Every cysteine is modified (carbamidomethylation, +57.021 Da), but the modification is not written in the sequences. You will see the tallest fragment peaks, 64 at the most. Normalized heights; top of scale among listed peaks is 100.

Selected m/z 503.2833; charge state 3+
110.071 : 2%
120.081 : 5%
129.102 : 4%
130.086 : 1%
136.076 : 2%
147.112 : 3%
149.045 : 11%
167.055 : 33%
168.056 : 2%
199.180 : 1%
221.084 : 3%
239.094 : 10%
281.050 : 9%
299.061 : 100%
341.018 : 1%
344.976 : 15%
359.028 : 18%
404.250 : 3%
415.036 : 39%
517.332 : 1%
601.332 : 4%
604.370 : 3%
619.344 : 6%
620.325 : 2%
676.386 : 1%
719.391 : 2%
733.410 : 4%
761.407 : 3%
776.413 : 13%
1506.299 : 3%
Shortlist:
#1 KIEFTIGDSLSGIK (prob. 0.90)
Modifications: none; Calculated monoisotopic mass: 1506.8294 Da; Error: -0.9 ppm; Explained intensity: 15%; Bond coverage: 7 of 13; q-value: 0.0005; From protein: Peptidase family M23 (SAMN05444388_103100, A0A1M5KK64); Position in protein: 494-507; Order not shown by the fragments: K1-T5, S11-I13
Assigned peaks: immonium F = 120.081; y(1)-H2O = 129.102; y(1)-NH3 = 130.086; y(1) = 147.112; y(4) = 404.250; y(5) = 517.332; b(5)-H2O = 601.332; y(6) = 604.370; b(5) = 619.344; y(7) = 719.391; y(8) = 776.413

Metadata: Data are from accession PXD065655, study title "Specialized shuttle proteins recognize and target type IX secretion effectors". organism=Flavobacterium johnsoniae. Conditions of this sample: strain: CJ1827 (streptomycin-resistant derivative of ATCC 17061); material: cell lysate; medium: Casitone Yeast Extract (CYE); extract: anti-GFP co-immunoprecipitation after DSSO cross-linking. Cleaved with trypsin. MS instrument: Q Exactive Plus. Multiply charged fragments may be listed at their singly charged m/z, since the data were charge-deconvoluted.